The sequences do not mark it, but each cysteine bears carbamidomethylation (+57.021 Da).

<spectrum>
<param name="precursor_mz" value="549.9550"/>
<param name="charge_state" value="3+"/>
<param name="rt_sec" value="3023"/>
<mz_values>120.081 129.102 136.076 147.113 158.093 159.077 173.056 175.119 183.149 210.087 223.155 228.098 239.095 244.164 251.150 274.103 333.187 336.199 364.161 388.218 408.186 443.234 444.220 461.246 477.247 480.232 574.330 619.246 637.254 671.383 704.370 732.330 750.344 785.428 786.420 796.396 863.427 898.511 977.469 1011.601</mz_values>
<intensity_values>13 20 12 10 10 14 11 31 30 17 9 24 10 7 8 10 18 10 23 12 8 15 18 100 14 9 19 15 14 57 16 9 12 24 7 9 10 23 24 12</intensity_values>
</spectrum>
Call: DGTPEHIINPIQSAR
Confidence in the match: secure, 99%
Runners-up: none in contention
Monoisotopic mass: 1646.8376 Da
Intensity explained: 75%
Bonds covered: 10 of 14
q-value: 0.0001
Protein match: Uncharacterized protein (DPMN_006628, A0A9D4MVT4)
Position in protein: 310-324
Measured neutral mass: 1646.843 Da
Order not fixed by the main ion series: D1-G2, P4-H6, S13-A14
Annotated peaks:
| m/z | ion |
|---|---|
| 158.093 | y1-17 |
| 159.077 | GT internal |
| 173.056 | b2 |
| 175.119 | y1 |
| 223.155 | HI-28 internal |
| 251.150 | HI internal |
| 274.103 | b3 |
| 333.187 | y3 |
| 336.199 | y6^2 |
| 364.161 | PEH internal |
| 443.234 | y4-18 |
| 444.220 | y4-17 |
| 461.246 | y4 |
| 477.247 | PEHI internal |
| 480.232 | b9-18^2 |
| 574.330 | y5 |
| 619.246 | b6-18 |
| 637.254 | b6 |
| 671.383 | y6 |
| 704.370 | PEHIIN internal |
| 732.330 | b7-18 |
| 750.344 | b7 |
| 785.428 | y7 |
| 863.427 | b8 |
| 898.511 | y8 |
| 977.469 | b9 |
| 1011.601 | y9 |

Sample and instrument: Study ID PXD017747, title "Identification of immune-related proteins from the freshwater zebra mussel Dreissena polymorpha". Sample species: Dreissena polymorpha. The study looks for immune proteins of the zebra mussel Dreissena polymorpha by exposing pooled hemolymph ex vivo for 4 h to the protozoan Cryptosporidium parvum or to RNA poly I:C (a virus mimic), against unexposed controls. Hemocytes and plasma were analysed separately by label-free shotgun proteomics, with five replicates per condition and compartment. Proteins were subjected to digestion with trypsin. The spectra were recorded on Q Exactive HF.